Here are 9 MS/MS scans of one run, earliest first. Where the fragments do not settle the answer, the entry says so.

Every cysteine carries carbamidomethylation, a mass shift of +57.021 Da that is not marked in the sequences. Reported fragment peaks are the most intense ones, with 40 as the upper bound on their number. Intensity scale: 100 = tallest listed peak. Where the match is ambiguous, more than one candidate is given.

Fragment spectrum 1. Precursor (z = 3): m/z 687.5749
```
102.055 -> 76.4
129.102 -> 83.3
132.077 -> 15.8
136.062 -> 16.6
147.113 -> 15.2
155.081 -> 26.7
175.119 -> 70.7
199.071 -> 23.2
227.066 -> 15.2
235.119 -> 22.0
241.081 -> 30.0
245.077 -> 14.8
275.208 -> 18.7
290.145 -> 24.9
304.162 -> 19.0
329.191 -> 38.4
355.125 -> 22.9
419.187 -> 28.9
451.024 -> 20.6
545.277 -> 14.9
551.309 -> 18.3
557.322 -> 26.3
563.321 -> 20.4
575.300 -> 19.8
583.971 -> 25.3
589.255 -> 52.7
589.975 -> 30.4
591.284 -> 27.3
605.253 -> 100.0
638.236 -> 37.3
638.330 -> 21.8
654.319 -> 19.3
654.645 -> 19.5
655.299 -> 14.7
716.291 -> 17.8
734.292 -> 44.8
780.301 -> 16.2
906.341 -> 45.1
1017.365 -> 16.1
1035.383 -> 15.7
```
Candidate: GPTSS[+79.9663]PCEEEGDEGEEDR isolated at M+1
Confidence in the match: more likely than not, 65%
Also possible: GPTS[+79.9663]SPCEEEGDEGEEDR isolated at M+1 [less likely, 15%]; GPT[+79.9663]SSPCEEEGDEGEEDR isolated at M+1 [less likely, 5%]
Localization is not certain.
Fragment annotation for the first candidate: 102.055 -> imm. E; 155.081 -> b_2; 175.119 -> y_1; 290.145 -> y_2; 419.187 -> y_3; 605.253 -> y_5; 638.236 -> y_11-H2O++; 734.292 -> y_6; 906.341 -> y_8; 1017.365 -> y_9-H2O; 1035.383 -> y_9

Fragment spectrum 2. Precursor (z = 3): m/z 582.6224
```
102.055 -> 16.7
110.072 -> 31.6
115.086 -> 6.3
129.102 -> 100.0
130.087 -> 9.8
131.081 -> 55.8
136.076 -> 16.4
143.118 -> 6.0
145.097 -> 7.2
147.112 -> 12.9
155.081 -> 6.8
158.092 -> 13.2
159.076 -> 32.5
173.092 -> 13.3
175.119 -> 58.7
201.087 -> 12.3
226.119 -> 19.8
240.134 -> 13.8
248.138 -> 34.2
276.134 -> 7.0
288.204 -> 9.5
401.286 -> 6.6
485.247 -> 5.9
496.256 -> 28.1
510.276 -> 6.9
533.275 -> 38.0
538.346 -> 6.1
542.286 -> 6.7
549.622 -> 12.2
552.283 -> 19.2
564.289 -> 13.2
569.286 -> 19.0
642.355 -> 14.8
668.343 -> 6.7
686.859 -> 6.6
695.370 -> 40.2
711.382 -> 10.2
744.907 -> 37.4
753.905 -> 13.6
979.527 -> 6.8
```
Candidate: SAVGARGS[+79.9663]PETNHLIR isolated at M+1
Confidence in the match: highly likely, 85%
Also possible: anything else [less likely, 15%]
Modifications: phosphorylation on S8
Fragment annotation: 102.055 -> imm. E; 110.072 -> imm. H; 131.081 -> a_2; 158.092 -> y_1-NH3; 159.076 -> b_2; 175.119 -> y_1; 240.134 -> b_3-H2O; 288.204 -> y_2; 401.286 -> y_3; 538.346 -> y_4; 549.622 -> parent-H3PO4+++; 668.343 -> b_8-H3PO4; 695.370 -> y_13-H3PO4++; 744.907 -> y_14-H3PO4++; 979.527 -> y_8

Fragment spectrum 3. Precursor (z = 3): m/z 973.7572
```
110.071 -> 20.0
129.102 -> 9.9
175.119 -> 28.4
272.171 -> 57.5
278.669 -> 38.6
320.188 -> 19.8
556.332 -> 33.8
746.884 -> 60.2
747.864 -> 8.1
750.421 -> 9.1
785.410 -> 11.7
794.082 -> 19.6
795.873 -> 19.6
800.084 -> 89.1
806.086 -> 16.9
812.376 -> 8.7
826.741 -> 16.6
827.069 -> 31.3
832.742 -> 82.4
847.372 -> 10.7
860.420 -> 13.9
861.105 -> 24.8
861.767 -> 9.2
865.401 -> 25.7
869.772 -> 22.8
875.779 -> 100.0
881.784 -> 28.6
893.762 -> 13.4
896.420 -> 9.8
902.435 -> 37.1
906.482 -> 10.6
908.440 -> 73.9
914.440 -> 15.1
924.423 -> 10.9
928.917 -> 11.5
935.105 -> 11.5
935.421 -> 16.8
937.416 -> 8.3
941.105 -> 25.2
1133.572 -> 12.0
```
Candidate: SGT[+79.9663]PPRQGSITS[+79.9663]PQANEQSVT[+79.9663]PQRR
Confidence in the match: less likely, 20%
Also possible: S[+79.9663]GTPPRQGSITS[+79.9663]PQANEQSVT[+79.9663]PQRR [less likely, 15%]; SGTPPRQGS[+79.9663]ITS[+79.9663]PQANEQSVT[+79.9663]PQRR [less likely, 5%]; anything else [about even, 60%]
Localization is not certain.
Fragment annotation for the first candidate: 175.119 -> y_1; 278.669 -> y_4++; 320.188 -> y_5-H3PO4++; 556.332 -> y_4; 746.884 -> y_13-H3PO4++; 795.873 -> y_13++; 865.401 -> y_22+++; 941.105 -> parent-H3PO4+++

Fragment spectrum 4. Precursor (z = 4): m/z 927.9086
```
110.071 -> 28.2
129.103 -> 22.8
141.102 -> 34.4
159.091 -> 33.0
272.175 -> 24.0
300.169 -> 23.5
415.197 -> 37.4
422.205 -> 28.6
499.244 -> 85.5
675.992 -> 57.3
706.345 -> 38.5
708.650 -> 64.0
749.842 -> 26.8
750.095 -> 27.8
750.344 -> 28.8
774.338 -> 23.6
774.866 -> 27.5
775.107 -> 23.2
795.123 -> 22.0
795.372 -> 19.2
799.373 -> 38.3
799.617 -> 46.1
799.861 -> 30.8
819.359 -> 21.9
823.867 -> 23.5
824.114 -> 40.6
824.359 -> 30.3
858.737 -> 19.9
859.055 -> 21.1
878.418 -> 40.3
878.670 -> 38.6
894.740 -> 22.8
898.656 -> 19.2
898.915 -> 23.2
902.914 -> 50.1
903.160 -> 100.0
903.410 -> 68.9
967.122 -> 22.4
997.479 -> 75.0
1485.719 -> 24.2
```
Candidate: no reliable match

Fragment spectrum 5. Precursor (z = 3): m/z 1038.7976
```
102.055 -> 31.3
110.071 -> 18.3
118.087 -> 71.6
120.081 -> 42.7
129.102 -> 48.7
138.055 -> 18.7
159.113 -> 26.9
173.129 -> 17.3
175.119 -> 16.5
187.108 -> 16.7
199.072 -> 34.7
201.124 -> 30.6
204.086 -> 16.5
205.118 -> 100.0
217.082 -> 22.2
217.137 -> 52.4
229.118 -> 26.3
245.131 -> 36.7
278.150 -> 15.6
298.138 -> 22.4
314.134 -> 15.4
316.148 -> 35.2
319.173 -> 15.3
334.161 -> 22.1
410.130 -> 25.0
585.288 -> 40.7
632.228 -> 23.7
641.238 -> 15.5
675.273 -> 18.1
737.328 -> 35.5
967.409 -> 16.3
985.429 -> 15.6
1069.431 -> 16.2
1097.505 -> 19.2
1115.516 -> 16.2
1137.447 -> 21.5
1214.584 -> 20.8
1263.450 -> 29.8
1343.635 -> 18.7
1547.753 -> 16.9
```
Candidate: IDT[+79.9663]PPACTEESIATPSEIKTENDTVESV isolated at M+1
Confidence in the match: more likely than not, 80%
Also possible: anything else [less likely, 20%]
Fragment annotation: 102.055 -> imm. E; 118.087 -> y_1; 187.108 -> y_2-H2O; 199.072 -> ES-H2O internal; 201.124 -> a_2; 205.118 -> y_2; 217.082 -> ES internal; 229.118 -> b_2; 314.134 -> PSE internal; 316.148 -> y_3-H2O; 334.161 -> y_3; 410.130 -> b_3; 675.273 -> b_6; 737.328 -> b_7-H3PO4; 967.409 -> b_9-H3PO4; 1263.450 -> b_11-H2O; 1343.635 -> y_25-H2O++; 1547.753 -> y_14

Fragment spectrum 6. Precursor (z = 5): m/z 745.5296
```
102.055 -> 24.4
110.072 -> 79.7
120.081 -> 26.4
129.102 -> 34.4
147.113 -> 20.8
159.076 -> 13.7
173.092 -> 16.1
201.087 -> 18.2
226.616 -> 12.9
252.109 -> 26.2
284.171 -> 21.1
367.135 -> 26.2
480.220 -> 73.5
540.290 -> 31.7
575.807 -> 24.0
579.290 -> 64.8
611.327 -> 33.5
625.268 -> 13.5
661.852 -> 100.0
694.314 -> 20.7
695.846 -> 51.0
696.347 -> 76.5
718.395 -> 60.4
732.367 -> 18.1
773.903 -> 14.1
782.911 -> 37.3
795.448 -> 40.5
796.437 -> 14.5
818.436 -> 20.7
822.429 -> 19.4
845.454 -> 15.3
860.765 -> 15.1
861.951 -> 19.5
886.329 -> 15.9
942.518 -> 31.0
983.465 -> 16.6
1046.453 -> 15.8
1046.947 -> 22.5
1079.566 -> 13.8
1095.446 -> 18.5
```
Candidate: HNDIVDS[+79.9663]DS[+79.9663]DAEDRGTLSAELTAAHFGGGGGLLHK isolated at M+1
Confidence in the match: about even, 40%
Also possible: HNDIVDSDS[+79.9663]DAEDRGT[+79.9663]LSAELTAAHFGGGGGLLHK isolated at M+1 [less likely, 25%]; HNDIVDS[+79.9663]DSDAEDRGT[+79.9663]LSAELTAAHFGGGGGLLHK isolated at M+1 [less likely, 20%]
Localization is not certain.
Fragment annotation for the first candidate: 102.055 -> imm. E; 110.072 -> imm. H; 120.081 -> imm. F; 129.102 -> y_1-H2O; 147.113 -> y_1; 159.076 -> GT internal; 173.092 -> TA internal; 201.087 -> AE internal; 252.109 -> b_2; 284.171 -> y_2; 367.135 -> b_3; 480.220 -> b_4; 540.290 -> y_11++; 575.807 -> y_12++; 579.290 -> b_5; 611.327 -> y_13++; 661.852 -> y_14++; 694.314 -> b_6; 718.395 -> y_15++; 773.903 -> y_16-H2O++; 782.911 -> y_16++; 795.448 -> y_9; 818.436 -> y_17++; 822.429 -> y_25+++; 860.765 -> y_26+++; 861.951 -> y_18++; 942.518 -> y_10; 1079.566 -> y_11; 1095.446 -> b_20-H3PO4++

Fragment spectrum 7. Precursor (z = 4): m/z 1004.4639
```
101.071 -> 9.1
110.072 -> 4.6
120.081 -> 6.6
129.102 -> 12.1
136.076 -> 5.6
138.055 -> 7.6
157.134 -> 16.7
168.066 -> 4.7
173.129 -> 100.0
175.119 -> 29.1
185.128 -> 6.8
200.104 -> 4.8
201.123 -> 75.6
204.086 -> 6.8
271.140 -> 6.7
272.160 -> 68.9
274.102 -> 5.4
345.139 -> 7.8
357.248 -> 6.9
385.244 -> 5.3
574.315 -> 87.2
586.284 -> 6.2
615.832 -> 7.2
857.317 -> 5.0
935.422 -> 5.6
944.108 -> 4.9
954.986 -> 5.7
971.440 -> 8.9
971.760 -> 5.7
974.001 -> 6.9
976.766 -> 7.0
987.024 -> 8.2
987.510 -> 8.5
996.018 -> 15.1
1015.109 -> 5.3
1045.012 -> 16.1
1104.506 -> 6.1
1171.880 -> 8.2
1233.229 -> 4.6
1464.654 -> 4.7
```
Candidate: TVAIS[+79.9663]DAAQLPHDYCTTPGGTLFSTT[+79.9663]PGGTRIIYDR isolated at M+2
Confidence in the match: less likely, 25%
Also possible: TVAISDAAQLPHDYCTT[+79.9663]PGGTLFSTT[+79.9663]PGGTRIIYDR isolated at M+2 [less likely, 20%]; anything else [about even, 55%]
Localization is not certain.
Fragment annotation for the first candidate: 101.071 -> imm. Q; 110.072 -> imm. H; 120.081 -> imm. F; 136.076 -> imm. Y; 157.134 -> AI-CO internal; 173.129 -> a_2; 175.119 -> y_1; 185.128 -> AI internal; 200.104 -> AQ internal; 201.123 -> b_2; 271.140 -> AAQ internal; 272.160 -> b_3; 357.248 -> a_4; 385.244 -> b_4; 574.315 -> y_10++; 615.832 -> y_11-H3PO4++; 996.018 -> y_19-H3PO4++; 1045.012 -> y_19++

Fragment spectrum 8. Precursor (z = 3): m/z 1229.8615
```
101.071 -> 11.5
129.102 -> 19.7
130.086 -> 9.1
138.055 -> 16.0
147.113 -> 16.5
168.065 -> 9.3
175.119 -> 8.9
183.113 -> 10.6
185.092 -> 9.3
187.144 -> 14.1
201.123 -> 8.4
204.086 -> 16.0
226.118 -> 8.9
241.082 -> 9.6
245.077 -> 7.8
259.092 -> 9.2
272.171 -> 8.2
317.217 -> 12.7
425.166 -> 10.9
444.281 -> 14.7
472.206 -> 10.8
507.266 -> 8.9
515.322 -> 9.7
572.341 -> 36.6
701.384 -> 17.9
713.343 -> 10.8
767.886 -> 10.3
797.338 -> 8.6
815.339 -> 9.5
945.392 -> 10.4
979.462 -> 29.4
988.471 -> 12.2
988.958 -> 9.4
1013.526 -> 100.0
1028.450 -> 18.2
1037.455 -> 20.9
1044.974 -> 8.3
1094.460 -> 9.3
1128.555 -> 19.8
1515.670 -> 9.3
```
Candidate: EVDPSTGELQSLQMPES[+79.9663]EGPSS[+79.9663]LDPSQEGPTGLK isolated at M+1
Confidence in the match: less likely, 30%
Also possible: EVDPSTGELQSLQMPESEGPS[+79.9663]S[+79.9663]LDPSQEGPTGLK isolated at M+1 [less likely, 25%]; EVDPSTGELQSLQMPES[+79.9663]EGPS[+79.9663]SLDPSQEGPTGLK isolated at M+1 [less likely, 25%]; anything else [less likely, 20%]
Localization is not certain.
Fragment annotation for the first candidate: 101.071 -> imm. Q; 129.102 -> y_1-H2O; 130.086 -> y_1-NH3; 147.113 -> y_1; 185.092 -> PS internal; 201.123 -> a_2; 317.217 -> y_3; 472.206 -> PSTGE internal; 507.266 -> y_10++; 515.322 -> y_5; 572.341 -> y_6; 701.384 -> y_7; 797.338 -> b_8-H2O; 815.339 -> b_8; 1013.526 -> y_10; 1037.455 -> y_20-H3PO4++; 1128.555 -> y_11

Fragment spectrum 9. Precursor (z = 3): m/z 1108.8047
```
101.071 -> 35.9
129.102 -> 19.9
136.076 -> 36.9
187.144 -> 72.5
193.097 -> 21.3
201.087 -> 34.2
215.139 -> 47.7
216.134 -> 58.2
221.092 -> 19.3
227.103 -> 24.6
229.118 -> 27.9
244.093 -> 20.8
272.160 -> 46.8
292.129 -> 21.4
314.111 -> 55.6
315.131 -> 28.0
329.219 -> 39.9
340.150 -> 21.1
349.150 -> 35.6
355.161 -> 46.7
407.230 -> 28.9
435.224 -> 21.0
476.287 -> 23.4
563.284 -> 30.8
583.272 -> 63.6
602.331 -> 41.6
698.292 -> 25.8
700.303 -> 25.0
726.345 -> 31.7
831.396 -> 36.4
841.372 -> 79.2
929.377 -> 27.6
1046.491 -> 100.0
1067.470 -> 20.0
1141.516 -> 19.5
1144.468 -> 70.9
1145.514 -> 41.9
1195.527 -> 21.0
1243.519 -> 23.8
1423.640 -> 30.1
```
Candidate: TLGYQYDPEQLDLAENMVSQNDGS[+79.9663]FIS[+79.9663]K isolated at M+2
Confidence in the match: highly likely, 90%
Also possible: TLGYQYDPEQLDLAENMVS[+79.9663]QNDGSFIS[+79.9663]K isolated at M+2 [less likely, 5%]
Localization is not certain.
Modifications: phosphorylation on S24 and phosphorylation on S27
Fragment annotation for the first candidate: 101.071 -> imm. Q; 129.102 -> y_1-H2O; 136.076 -> imm. Y; 187.144 -> a_2; 193.097 -> GY-CO internal; 201.087 -> AE internal; 215.139 -> b_2; 216.134 -> y_2-H3PO4; 221.092 -> GY internal; 227.103 -> PE internal; 229.118 -> LD internal; 244.093 -> EN internal; 272.160 -> b_3; 292.129 -> YQ internal; 314.111 -> y_2; 315.131 -> AEN internal; 329.219 -> y_3-H3PO4; 349.150 -> GYQ internal; 355.161 -> PEQ internal; 407.230 -> a_4; 435.224 -> b_4; 476.287 -> y_4-H3PO4; 563.284 -> b_5; 583.272 -> PEQLD internal; 700.303 -> y_6-H3PO4; 726.345 -> b_6; 841.372 -> b_7; 929.377 -> y_8-H3PO4; 1067.470 -> b_9; 1144.468 -> y_10-H3PO4; 1195.527 -> b_10; 1423.640 -> b_12

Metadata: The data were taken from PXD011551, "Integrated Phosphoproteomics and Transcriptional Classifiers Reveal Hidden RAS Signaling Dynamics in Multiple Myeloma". The sample was prepared from Homo sapiens. Sample conditions: health: multiple myeloma; strain: AMO-1; extract: phosphopeptide enrichment (Fe3+-IMAC). The proteins underwent trypsin digestion. MS2 spectra: HCD, acquired on Q Exactive Plus.